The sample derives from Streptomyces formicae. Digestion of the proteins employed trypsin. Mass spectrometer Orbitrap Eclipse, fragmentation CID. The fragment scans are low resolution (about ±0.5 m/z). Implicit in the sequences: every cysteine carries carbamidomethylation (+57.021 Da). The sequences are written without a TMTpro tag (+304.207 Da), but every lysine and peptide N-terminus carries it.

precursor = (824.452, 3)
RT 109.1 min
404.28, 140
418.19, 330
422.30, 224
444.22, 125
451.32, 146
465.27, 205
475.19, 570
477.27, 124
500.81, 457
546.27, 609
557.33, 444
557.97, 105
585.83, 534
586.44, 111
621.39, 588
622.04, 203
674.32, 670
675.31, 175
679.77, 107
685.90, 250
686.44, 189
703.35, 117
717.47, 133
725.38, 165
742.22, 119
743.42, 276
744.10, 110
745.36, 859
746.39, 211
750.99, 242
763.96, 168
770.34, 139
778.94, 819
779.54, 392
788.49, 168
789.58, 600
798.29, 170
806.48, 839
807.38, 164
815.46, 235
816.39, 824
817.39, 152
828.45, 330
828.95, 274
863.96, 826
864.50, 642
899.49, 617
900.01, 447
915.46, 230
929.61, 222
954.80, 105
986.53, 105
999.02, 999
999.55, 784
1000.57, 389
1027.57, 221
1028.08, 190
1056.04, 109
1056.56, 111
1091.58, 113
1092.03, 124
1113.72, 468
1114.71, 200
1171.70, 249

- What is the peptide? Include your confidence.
  AVLEVIALGAEDAVAAQAGGADR (99%)

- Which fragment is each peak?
  418.19: y(4)+, 475.19: y(5)+, 546.27: y(6)+, 674.32: y(7)+, 745.36: y(8)+, 816.39: y(9)+, 915.46: y(10)+, 986.53: y(11)+, 679.77: y(15)++, 717.47: b(4)+, 929.61: b(6)+, 1113.72: b(8)+, 685.90: b(11)++, 743.42: b(12)++, 778.94: b(13)++, 863.96: b(15)++, 899.49: b(16)++, 1027.57: b(19)++, 1056.56: b(20)++, 1091.58: b(21)++, 788.49: a(5)+, 828.45: y(18)++ or b(14)++, 999.02: y(21)++ or b(18)++, 675.31: y(7)+ isotope, 746.39: y(8)+ isotope, 817.39: y(9)+ isotope, 1114.71: b(8)+ isotope

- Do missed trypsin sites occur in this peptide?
  Missed sites: 0.

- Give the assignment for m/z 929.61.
  The m/z 929.61 peak is b(6)+, meaning the first 6 residues (AVLEVI), charge 1+.

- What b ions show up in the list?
  b4, b6, b8, b11, b12, b13, b15, b16, b19, b20 and b21.

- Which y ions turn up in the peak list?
  y4, y5, y6, y7, y8, y9, y10, y11 and y15.